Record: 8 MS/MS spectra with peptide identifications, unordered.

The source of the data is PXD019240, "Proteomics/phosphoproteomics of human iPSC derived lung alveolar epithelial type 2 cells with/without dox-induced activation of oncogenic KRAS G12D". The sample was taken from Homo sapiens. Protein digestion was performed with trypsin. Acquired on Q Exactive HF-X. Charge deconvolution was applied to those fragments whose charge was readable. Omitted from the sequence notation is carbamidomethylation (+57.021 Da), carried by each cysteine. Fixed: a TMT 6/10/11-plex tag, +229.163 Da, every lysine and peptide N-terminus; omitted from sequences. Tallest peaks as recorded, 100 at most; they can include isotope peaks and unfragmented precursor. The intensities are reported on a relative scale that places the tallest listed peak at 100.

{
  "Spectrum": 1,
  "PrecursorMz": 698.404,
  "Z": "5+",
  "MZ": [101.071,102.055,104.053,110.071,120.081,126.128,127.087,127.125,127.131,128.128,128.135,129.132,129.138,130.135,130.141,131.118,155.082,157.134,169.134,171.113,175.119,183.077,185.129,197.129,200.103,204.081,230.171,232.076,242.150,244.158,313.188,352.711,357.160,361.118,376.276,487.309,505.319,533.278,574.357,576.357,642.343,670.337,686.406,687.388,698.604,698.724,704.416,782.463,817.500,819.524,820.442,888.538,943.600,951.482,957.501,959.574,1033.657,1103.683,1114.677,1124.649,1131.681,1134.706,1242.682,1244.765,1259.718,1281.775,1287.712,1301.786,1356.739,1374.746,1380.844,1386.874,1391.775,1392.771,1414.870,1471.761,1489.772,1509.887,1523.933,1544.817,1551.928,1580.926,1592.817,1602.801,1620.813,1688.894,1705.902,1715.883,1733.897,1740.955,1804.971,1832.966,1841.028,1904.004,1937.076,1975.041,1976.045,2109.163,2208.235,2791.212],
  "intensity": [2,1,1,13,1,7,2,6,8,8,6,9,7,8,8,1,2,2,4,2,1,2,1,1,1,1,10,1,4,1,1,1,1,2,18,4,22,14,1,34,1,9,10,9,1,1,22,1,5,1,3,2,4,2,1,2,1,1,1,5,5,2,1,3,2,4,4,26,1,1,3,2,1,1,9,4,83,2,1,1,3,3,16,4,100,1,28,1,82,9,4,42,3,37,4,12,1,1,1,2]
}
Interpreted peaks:
ion	m/z
y1	175.119
y5	819.524
y7	1033.657
y8	1134.706
y9	1281.775
y10	1380.844
y11	1509.887
y12	1580.926
y13	1740.955
y15	1937.076
b4	943.600
b6	1131.681
b7	1244.765
b8	1301.786
b9	1414.870
b10	1551.928
a6	1103.683
a9	1386.874
a10	1523.933
imm(Q)	101.071
imm(E)	102.055
imm(H)	110.071
imm(F)	120.081
intact tag	230.171
tag reporter	126.128
tag reporter	127.125
tag reporter	127.131
tag reporter	128.128
tag reporter	128.135
tag reporter	129.132
tag reporter	129.138
tag reporter	130.135
tag reporter	130.141
What it could be: {"KQLDSTIGIHPVCAEVFTTLSVTKR": 0.90}
Calculated monoisotopic mass: 3486.9841 Da
Cleavages seen: 15 of 24
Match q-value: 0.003

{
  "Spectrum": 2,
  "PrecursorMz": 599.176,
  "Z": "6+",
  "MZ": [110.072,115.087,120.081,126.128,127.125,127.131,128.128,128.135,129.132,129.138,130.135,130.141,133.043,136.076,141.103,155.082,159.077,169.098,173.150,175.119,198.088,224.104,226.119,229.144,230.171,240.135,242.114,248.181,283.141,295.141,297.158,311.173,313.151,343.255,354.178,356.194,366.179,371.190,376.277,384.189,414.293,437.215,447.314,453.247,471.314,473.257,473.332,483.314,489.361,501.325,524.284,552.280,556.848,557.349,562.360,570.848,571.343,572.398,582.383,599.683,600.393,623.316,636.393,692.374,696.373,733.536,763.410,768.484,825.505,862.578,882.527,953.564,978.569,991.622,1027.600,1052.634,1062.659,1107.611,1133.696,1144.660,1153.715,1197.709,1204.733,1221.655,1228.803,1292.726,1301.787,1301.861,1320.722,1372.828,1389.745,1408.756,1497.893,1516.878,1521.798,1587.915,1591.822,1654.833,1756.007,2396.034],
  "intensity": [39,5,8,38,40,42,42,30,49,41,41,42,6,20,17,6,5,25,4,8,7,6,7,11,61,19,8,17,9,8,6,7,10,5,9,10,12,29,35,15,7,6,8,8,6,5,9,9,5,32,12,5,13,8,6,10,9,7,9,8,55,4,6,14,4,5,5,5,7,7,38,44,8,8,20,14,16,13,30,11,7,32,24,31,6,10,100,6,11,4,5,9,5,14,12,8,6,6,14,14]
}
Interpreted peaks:
ion	m/z
y1	376.277
y2	733.536
y3	862.578
y4	991.622
y5	1062.659
y6	1133.696
y7	1204.733
y8	1301.787
y9	1372.828
y11	1516.878
y12	1587.915
y14	1756.007
b1	343.255
b2	414.293
b3	501.325
b6	768.484
b7	825.505
b8	882.527
b9	953.564
b10	1052.634
b3-18	483.314
b4-18	582.383
a3	473.332
PGS-18 internal	224.104
PAG internal	226.119
AAP internal	240.135
PGS internal	242.114
PAGG internal	283.141
AAPG internal	297.158
AAPA internal	311.173
APGS internal	313.151
PAGGA internal	354.178
PGSAA internal	384.189
PAGGAV internal	453.247
intact tag	230.171
tag reporter	126.128
tag reporter	127.125
tag reporter	127.131
tag reporter	128.128
tag reporter	128.135
tag reporter	129.132
tag reporter	129.138
tag reporter	130.135
tag reporter	130.141
What it could be: {"LASVPAGGAVAVSAAPGSAAPAAGSAPAAAEEKK": 0.99}
Calculated monoisotopic mass: 3589.0084 Da
Cleavages seen: 20 of 33
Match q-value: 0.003

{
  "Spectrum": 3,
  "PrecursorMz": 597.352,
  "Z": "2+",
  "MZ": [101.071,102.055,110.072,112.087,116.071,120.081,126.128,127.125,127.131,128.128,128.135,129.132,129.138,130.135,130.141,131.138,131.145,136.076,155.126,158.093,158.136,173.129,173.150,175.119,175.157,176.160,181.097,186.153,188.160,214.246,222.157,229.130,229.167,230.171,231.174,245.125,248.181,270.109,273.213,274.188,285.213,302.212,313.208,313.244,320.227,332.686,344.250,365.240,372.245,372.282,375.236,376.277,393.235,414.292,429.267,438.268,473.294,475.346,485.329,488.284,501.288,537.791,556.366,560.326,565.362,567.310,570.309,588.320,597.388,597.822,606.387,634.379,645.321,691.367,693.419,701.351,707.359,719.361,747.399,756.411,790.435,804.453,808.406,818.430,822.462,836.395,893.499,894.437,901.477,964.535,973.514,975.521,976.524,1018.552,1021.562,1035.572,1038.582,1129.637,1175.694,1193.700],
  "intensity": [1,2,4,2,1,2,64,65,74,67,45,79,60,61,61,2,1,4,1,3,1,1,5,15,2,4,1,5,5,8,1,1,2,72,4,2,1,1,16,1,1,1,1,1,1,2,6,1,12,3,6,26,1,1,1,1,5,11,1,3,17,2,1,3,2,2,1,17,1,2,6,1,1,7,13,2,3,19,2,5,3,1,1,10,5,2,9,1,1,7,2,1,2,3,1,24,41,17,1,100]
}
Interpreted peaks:
ion	m/z
y1	376.277
y2	475.346
y3	606.387
y4	693.419
y5	822.462
y6	893.499
b2	372.245
b3	501.288
b4	588.320
b5	719.361
b6	818.430
y5-18	804.453
b4-18	570.309
b5-18	701.351
a1	273.213
a2	344.250
a3	473.294
a4	560.326
a5	691.367
a6	790.435
p	1193.700
imm(E)	102.055
intact tag	230.171
tag reporter	126.128
tag reporter	127.125
tag reporter	127.131
tag reporter	128.128
tag reporter	128.135
tag reporter	129.132
tag reporter	129.138
tag reporter	130.135
tag reporter	130.141
tag reporter	131.138
tag reporter	131.145
intact tag+i	231.174
What it could be: {"AAESMVK": 0.99}
Calculated monoisotopic mass: 1192.6891 Da
Cleavages seen: 6 of 6
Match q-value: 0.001

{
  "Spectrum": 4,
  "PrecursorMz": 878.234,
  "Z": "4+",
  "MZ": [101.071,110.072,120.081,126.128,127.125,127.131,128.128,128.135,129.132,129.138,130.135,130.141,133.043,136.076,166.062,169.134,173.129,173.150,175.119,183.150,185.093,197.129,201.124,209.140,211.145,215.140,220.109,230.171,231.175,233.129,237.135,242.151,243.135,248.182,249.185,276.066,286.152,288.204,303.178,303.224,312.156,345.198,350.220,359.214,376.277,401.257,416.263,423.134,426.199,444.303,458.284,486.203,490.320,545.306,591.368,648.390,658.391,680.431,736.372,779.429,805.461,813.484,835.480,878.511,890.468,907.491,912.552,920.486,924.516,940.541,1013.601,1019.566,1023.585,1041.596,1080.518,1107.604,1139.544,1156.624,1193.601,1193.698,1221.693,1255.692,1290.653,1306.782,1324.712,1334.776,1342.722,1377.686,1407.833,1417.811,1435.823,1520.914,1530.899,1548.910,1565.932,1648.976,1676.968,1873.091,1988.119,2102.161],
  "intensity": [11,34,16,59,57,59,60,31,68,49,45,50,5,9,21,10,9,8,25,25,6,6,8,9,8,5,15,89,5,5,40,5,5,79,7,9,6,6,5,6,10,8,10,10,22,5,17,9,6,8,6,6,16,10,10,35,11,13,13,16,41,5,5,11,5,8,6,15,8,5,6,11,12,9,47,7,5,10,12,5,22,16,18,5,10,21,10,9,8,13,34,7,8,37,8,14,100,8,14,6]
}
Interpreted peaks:
ion	m/z
y1	376.277
y2	490.320
y3	591.368
y4	648.390
y5	779.429
y6	907.491
y8	1107.604
b1	345.198
b2	458.284
b4	736.372
b6	1221.693
b7	1334.776
b8	1435.823
b9	1548.910
b10	1676.968
b12	1873.091
b13	1988.119
b14	2102.161
y6-17	890.468
y8-18(2+)	545.306
b8-18	1417.811
b9-18	1530.899
a6	1193.698
a7	1306.782
a8	1407.833
a9	1520.914
a10	1648.976
PVD internal	312.156
PVDN internal	426.199
imm(Q)	101.071
imm(Y)	136.076
intact tag	230.171
tag reporter	126.128
tag reporter	127.125
tag reporter	127.131
tag reporter	128.128
tag reporter	128.135
tag reporter	129.132
tag reporter	129.138
tag reporter	130.135
tag reporter	130.141
intact tag+i	231.175
What it could be: {"DIYDQKLTLQPVDNSTISLQMGTNK": 0.99}
Calculated monoisotopic mass: 3508.9056 Da
Cleavages seen: 18 of 24
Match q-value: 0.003

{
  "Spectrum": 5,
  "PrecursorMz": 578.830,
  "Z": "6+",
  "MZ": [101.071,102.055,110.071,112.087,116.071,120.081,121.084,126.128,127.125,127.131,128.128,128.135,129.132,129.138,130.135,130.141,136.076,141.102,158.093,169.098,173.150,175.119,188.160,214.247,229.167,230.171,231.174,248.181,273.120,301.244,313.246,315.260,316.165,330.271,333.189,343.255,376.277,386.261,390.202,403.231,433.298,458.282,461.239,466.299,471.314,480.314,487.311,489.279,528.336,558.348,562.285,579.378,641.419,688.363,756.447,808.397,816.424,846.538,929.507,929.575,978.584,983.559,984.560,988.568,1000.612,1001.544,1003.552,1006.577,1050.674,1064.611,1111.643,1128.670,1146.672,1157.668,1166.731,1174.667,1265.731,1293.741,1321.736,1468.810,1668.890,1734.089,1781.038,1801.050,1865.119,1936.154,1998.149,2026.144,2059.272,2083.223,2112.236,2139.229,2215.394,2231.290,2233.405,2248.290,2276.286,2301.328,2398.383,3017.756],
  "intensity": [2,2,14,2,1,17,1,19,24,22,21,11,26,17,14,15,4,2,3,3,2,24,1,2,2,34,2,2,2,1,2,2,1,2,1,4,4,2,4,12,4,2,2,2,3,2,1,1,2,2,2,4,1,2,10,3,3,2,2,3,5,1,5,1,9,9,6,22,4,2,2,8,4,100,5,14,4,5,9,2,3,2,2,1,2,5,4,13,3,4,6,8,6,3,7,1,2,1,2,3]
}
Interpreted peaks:
ion	m/z
y1	175.119
y3	333.189
y5	489.279
y6	846.538
y8	1064.611
b1	390.202
b2	461.239
b3	562.285
b5	1006.577
b7	1174.667
b8	1321.736
b9	1468.810
b11	1668.890
b12	2026.144
b13	2139.229
b14	2276.286
y1-17	158.093
y3-17	316.165
y7-64	929.575
y8-64	1000.612
y9-64	1128.670
y10-64	1265.731
y13-64	1865.119
y14-64	1936.154
y15-64	2083.223
y17-64	2301.328
y18-64	2398.383
b5-18	988.568
a5	978.584
a7	1146.672
a8	1293.741
a12	1998.149
a14	2248.290
AEK internal	558.348
imm(Q)	101.071
imm(E)	102.055
imm(H)	110.071
imm(R-17)	112.087
imm(F)	120.081
intact tag	230.171
tag reporter	126.128
tag reporter	127.125
tag reporter	127.131
tag reporter	128.128
tag reporter	128.135
tag reporter	129.132
tag reporter	129.138
tag reporter	130.135
tag reporter	130.141
imm(F)+i	121.084
intact tag+i	231.174
What it could be: {"CATSKPAFFAEKLHQAM(ox)KGVGTR": 0.99}
Calculated monoisotopic mass: 3466.9353 Da
Cleavages seen: 16 of 22
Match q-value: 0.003

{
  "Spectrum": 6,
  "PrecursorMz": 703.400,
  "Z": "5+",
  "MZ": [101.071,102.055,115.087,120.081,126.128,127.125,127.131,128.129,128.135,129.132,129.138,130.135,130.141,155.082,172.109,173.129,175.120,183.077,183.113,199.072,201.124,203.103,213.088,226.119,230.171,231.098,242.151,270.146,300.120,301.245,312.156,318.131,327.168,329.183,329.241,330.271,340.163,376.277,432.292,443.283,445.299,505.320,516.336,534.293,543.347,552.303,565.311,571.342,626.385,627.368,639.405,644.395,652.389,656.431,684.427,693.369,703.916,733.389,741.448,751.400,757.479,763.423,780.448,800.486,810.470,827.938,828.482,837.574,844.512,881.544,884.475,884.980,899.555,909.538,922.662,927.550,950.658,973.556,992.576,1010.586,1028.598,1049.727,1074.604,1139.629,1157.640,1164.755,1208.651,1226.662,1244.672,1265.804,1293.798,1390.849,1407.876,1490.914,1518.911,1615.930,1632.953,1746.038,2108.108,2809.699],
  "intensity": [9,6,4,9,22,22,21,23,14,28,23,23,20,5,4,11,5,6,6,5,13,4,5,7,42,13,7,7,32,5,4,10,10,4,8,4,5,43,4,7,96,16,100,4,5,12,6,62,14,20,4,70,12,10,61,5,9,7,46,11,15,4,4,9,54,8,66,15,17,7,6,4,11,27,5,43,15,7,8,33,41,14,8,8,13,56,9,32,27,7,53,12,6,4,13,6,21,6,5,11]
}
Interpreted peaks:
ion	m/z
y1	376.277
y2	505.320
y3	652.389
y4	780.448
y9(2+)	827.938
y10(2+)	884.475
b3	837.574
b4	950.658
b5	1049.727
b6	1164.755
b7	1293.798
b8	1390.849
b9	1518.911
b10	1632.953
b11	1746.038
y4-17	763.423
b10-17	1615.930
a4	922.662
a7	1265.804
a9	1490.914
imm(Q)	101.071
imm(E)	102.055
imm(F)	120.081
intact tag	230.171
tag reporter	126.128
tag reporter	127.125
tag reporter	127.131
tag reporter	128.129
tag reporter	128.135
tag reporter	129.132
tag reporter	129.138
tag reporter	130.135
tag reporter	130.141
y10(2+)+i	884.980
What it could be: {"LKHLVDEPQNLIKQNCDQFEK": 0.99}
Calculated monoisotopic mass: 3511.9632 Da
Cleavages seen: 14 of 20
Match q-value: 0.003

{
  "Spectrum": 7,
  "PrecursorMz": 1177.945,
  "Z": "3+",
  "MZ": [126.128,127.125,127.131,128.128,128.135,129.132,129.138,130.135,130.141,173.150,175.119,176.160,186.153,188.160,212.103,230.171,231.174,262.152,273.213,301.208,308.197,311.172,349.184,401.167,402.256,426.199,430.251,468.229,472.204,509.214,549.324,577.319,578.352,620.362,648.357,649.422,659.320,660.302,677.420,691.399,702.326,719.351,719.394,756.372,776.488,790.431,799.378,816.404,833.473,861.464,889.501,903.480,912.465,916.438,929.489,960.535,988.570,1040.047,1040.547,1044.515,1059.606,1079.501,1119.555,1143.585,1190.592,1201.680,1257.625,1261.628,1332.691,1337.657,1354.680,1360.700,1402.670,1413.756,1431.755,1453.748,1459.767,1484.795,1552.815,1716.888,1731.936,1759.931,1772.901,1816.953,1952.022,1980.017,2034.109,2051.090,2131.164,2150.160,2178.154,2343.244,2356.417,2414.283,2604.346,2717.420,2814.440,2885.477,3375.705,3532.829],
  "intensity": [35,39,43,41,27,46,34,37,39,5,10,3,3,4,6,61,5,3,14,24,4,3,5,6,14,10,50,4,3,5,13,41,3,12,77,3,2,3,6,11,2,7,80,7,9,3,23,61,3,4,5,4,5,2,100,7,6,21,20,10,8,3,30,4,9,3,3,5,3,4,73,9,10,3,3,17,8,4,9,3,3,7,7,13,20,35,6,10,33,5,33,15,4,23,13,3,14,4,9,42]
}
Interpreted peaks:
ion	m/z
y1	175.119
y2	262.152
y3	349.184
y4	509.214
y6	719.351
y7	816.404
y8	929.489
y9	1044.515
y10	1143.585
y11	1257.625
y12	1354.680
y13	1453.748
y14	1552.815
y16	1772.901
b1	301.208
b2	430.251
b3	577.319
b4	648.357
b5	719.394
b7	903.480
b9	1119.555
b10	1190.592
b12	1402.670
b13	1759.931
b14	1816.953
b15	1980.017
b16(2+)	1040.047
b17	2178.154
y6-17	702.326
y7-17	799.378
y8-17	912.465
y12-17	1337.657
a1	273.213
a2	402.256
a3	549.324
a4	620.362
a5	691.399
a13	1731.936
a15	1952.022
a17	2150.160
PN internal	212.103
LPP internal	308.197
VPN internal	311.172
PSTD internal	401.167
PNVD internal	426.199
PPLC internal	468.229
PSTDA internal	472.204
KGY internal	578.352
KGYV internal	677.420
PDKGY internal	790.431
PDKGYV internal	889.501
intact tag	230.171
tag reporter	126.128
tag reporter	127.125
tag reporter	127.131
tag reporter	128.128
tag reporter	128.135
tag reporter	129.132
tag reporter	129.138
tag reporter	130.135
tag reporter	130.141
intact tag+i	231.174
b16(2+)+i	1040.547
What it could be: {"AEFAAPSTDAPDKGYVVPNVDLPPLCSSR": 0.99}
Calculated monoisotopic mass: 3530.8121 Da
Cleavages seen: 24 of 28
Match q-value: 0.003

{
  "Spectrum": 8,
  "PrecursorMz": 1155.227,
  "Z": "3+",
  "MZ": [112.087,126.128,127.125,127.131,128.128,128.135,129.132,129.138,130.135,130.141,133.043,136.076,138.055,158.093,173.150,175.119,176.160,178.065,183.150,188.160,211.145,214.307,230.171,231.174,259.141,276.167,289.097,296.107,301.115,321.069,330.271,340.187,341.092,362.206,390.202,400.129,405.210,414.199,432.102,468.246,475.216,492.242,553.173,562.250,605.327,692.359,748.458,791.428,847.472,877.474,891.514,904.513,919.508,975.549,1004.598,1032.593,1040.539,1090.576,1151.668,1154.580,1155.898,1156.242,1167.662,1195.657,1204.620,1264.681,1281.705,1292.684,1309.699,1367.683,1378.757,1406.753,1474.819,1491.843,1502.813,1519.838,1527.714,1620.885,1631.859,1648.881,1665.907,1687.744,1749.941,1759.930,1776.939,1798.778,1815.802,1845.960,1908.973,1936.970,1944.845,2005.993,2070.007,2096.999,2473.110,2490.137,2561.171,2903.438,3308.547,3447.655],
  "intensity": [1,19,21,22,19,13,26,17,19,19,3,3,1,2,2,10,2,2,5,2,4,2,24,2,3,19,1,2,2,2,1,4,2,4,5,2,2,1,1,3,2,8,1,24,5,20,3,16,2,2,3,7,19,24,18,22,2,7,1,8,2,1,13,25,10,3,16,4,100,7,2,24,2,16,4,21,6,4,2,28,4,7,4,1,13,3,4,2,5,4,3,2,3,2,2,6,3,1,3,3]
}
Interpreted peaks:
ion	m/z
y1	175.119
y2	276.167
y3	405.210
y4	492.242
y5	605.327
y6	692.359
y7	791.428
y8	904.513
y9	975.549
y10	1090.576
y11	1204.620
y12	1367.683
y13	1527.714
y14	1687.744
y15	1815.802
y16	1944.845
b1	390.202
b3	562.250
b4	919.508
b5	1032.593
b6	1195.657
b7	1309.699
b8	1406.753
b9	1519.838
b10	1648.881
b11	1776.939
b12	1936.970
b13	2096.999
y1-17	158.093
y2-17	259.141
y4-17	475.216
y15-17	1798.778
b7-17	1292.684
b9-17	1502.813
b10-17	1631.859
a1	362.206
a4	891.514
a5	1004.598
a6	1167.662
a7	1281.705
a8	1378.757
a9	1491.843
a10	1620.885
a12	1908.973
PL-28 internal	183.150
PL internal	211.145
QC internal	289.097
NDA internal	301.115
CC internal	321.069
PLE internal	340.187
NDAI internal	414.199
PLEQ internal	468.246
CYND internal	553.173
KIYN internal	748.458
imm(R-17)	112.087
imm(C(cam))	133.043
imm(Y)	136.076
intact tag	230.171
tag reporter	126.128
tag reporter	127.125
tag reporter	127.131
tag reporter	128.128
tag reporter	128.135
tag reporter	129.132
tag reporter	129.138
tag reporter	130.135
tag reporter	130.141
intact tag+i	231.174
What it could be: {"CGDKIYNPLEQCCYNDAIVSLSETR": 0.99}
Calculated monoisotopic mass: 3462.6624 Da
Cleavages seen: 23 of 24
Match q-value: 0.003